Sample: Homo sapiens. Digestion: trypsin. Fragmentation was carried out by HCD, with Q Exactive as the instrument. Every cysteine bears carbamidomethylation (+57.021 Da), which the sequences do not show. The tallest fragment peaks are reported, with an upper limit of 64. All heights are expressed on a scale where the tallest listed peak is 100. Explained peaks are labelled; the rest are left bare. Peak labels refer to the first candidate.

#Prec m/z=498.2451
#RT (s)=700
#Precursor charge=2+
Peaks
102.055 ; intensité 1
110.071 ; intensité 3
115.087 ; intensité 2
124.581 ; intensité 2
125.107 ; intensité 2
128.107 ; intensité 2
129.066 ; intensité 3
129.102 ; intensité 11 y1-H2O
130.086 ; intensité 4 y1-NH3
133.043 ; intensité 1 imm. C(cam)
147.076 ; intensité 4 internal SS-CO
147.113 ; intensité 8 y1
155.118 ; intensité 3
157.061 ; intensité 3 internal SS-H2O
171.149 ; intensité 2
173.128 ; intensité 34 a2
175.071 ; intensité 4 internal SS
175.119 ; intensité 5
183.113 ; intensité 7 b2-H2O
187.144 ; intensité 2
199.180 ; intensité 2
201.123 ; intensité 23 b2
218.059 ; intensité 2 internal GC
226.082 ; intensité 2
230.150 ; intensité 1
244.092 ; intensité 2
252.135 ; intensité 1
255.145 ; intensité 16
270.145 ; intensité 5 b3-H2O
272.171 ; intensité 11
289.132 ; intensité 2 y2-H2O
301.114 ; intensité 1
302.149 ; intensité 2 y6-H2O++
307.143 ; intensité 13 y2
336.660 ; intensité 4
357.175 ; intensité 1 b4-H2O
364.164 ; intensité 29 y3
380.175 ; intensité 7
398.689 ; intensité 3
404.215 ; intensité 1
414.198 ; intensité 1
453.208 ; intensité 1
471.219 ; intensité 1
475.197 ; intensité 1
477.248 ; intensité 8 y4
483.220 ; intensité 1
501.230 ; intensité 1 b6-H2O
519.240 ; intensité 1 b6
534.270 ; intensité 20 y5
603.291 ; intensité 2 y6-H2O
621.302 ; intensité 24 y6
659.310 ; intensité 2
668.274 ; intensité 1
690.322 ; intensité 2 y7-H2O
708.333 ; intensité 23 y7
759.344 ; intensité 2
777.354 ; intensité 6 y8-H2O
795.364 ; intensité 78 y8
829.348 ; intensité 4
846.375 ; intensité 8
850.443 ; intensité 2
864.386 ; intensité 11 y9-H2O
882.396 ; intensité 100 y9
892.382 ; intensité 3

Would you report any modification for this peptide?
None.

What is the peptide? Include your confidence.
* ISSSSGLGCK (confidence 99%)

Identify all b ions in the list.
b2 and b6.

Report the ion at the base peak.
It is y9 at m/z 882.396: the last 9 residues (SSSSGLGCK), charge 1+.